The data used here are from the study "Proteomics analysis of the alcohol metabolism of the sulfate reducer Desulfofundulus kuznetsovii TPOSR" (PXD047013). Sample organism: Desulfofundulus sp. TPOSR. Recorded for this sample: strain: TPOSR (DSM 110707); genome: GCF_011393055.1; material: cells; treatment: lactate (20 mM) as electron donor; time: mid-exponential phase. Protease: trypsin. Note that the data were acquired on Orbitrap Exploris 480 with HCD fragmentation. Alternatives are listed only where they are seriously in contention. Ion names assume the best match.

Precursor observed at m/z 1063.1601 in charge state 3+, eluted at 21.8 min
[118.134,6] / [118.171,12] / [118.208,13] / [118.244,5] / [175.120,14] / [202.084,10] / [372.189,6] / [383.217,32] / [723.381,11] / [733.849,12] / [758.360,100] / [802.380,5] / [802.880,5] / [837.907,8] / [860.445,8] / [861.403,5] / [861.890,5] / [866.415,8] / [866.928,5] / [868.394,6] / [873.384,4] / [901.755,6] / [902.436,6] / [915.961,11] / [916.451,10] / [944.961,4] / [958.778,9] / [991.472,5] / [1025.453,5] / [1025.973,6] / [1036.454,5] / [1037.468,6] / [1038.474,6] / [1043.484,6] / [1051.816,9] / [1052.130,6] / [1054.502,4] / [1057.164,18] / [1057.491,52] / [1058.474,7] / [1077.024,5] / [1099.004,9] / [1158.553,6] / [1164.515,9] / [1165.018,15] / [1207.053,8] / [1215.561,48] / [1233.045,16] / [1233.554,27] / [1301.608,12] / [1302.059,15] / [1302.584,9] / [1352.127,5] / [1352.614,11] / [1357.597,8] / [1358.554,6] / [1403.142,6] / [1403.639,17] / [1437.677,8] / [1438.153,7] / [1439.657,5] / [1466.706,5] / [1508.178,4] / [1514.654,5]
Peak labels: y1 = 175.120 | y3 = 383.217 | y6 = 758.360 | y7 = 873.384 | y8 = 1036.454 | y11 = 1357.597 | y15 2+ = 861.403 | y18 2+ = 1025.453 | y19 2+ = 1099.004 | y20 2+ = 1164.515 | y21 2+ = 1233.045 | y23 2+ = 1352.127 | b2 = 202.084 | b4 = 372.189 | b7 = 723.381 | b8 = 860.445 | b9 = 991.472 | b13 = 1466.706 | b13 2+ = 733.849 | b14 2+ = 802.380 | b15 2+ = 837.907 | b16 2+ = 866.415 | b17 2+ = 915.961 | b22 2+ = 1215.561 | b25 2+ = 1403.142 | y12-NH3 = 1439.657 | b22-NH3 2+ = 1207.053 | parent-H2O 3+ = 1057.164 | parent-NH3 3+ = 1057.491 | b14 2+ isotope = 802.880 | y20 2+ isotope = 1165.018 | y21 2+ isotope = 1233.554 | b25 2+ isotope = 1403.639
Ranked matches:
1. SNLGLTHHMFGRDHAGVGTYYDPYDAHR - 0.99
Modifications: none | Intensity explained: 69% | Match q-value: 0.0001 | Stretches of unproven order: S1-N2, L3-G4, T6-H7, G11-D13, G18-Y20, P23-D25, A26-H27